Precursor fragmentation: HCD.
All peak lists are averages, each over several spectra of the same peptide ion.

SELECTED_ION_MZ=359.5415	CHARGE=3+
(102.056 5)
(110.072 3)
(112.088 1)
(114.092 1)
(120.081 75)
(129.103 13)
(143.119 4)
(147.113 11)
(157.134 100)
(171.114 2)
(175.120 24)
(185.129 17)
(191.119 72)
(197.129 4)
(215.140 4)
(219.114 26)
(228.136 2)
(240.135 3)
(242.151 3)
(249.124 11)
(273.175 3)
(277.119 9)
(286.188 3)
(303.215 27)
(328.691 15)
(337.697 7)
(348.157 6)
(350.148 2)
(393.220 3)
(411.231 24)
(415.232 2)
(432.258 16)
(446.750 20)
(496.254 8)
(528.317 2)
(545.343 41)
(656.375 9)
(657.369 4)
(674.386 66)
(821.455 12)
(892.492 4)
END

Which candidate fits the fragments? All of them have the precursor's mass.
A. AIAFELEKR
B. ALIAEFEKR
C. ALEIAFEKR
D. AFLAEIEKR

AIAFELEKR, candidate A. Matched b and y fragment ions: 12 for A, 6 for B, 6 for C and 8 for D.

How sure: almost certain
What each peak is:
* 102.06 = Imm-E
* 112.09 = Imm-R-NH3
* 120.08 = Imm-F
* 157.13 = a(2)
* 175.12 = y(1)
* 185.13 = b(2)
* 191.12 = int. AF-CO
* 219.11 = int. AF
* 249.12 = int. FE-CO
* 273.18 = y(4)²⁺
* 277.12 = int. FE
* 286.19 = y(2)-NH3
* 303.22 = y(2)
* 328.69 = y(5)-H2O²⁺
* 337.70 = y(5)²⁺
* 348.16 = int. AFE
* 411.23 = y(6)²⁺
* 415.23 = y(3)-NH3
* 432.26 = y(3)
* 446.75 = y(7)²⁺
* 528.32 = y(4)-NH3
* 545.34 = y(4)
* 656.38 = y(5)-H2O
* 657.37 = y(5)-H2O isotope
* 674.39 = y(5)
* 821.46 = y(6)
* 892.49 = y(7)